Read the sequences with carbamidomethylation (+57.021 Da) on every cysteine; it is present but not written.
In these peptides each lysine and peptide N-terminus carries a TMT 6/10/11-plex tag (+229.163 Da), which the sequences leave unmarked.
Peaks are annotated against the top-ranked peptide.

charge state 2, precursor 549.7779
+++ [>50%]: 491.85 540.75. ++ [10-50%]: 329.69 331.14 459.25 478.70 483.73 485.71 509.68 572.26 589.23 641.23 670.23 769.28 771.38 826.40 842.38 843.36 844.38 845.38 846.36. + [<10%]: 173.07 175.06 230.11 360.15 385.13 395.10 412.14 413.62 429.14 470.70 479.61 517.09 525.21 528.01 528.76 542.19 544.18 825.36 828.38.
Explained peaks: 175.06 [y1] | 360.15 [y3] | 331.14 [b1] | 459.25 [b2] | 572.26 [b3] | 429.14 [y4-H3PO4] | 542.19 [y5-H3PO4] | 670.23 [y6-H3PO4] | 641.23 [b4-H3PO4] | 769.28 [b5-H3PO4] | 826.40 [b6-H3PO4] | 544.18 [a3] | 540.75 [precursor-H2O++]
Leading candidate: TQLS(+79.97)QGR
Posterior probability: 99%
Elemental formula: C39[13C]4H77N13[15N]O17P | Monoisotopic mass: 1097.5433 Da | Explained intensity: 36% | Bond coverage: 5 of 6 | Protein match: Protein LSM14 homolog A (LSM14A, Q8ND56) | Residues: 175-181 | Taxon: Homo sapiens

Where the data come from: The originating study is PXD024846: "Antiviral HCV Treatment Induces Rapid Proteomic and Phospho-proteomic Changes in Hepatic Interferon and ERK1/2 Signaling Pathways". The analysed material came from Homo sapiens. Sample details: material: liver biopsy; clinical group: chronic hepatitis C virus infection; treatment: before and after direct-acting antiviral therapy mixed in TMT plex. MS used: Orbitrap Fusion. Fragments were measured at unit resolution, so match them within 0.5 m/z.